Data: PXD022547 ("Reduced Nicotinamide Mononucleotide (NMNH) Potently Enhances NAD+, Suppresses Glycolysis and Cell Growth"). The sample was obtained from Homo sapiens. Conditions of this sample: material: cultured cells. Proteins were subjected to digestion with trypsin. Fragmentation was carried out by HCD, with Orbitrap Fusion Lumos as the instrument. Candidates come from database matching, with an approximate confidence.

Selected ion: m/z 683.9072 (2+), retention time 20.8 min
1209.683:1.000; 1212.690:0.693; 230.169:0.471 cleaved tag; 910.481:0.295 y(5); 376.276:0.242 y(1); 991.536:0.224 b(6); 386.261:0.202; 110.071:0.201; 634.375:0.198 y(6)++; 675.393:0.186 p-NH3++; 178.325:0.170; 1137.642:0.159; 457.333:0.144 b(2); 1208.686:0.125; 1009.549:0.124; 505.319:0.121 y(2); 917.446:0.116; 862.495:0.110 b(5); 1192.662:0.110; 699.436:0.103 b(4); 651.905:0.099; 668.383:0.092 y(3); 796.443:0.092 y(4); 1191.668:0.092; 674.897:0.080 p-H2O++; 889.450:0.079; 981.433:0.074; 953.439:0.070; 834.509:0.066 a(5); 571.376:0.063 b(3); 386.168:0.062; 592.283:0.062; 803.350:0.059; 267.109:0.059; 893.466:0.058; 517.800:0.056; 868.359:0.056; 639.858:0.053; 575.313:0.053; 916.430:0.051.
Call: VK(tmt)NQYEK(tmt) (0.99)
Modifications: a TMT 6/10/11-plex tag on K2 and a TMT 6/10/11-plex tag on K7; Calculated mass: 1365.8022 Da; Precursor error: -1.7 ppm; Explained intensity: 39%; Cleavages seen: 6 of 6; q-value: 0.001; From protein: Eukaryotic translation initiation factor 5B (EIF5B, O60841); Location: 915-921; Taxon: Homo sapiens; Residues whose order the peaks leave open: none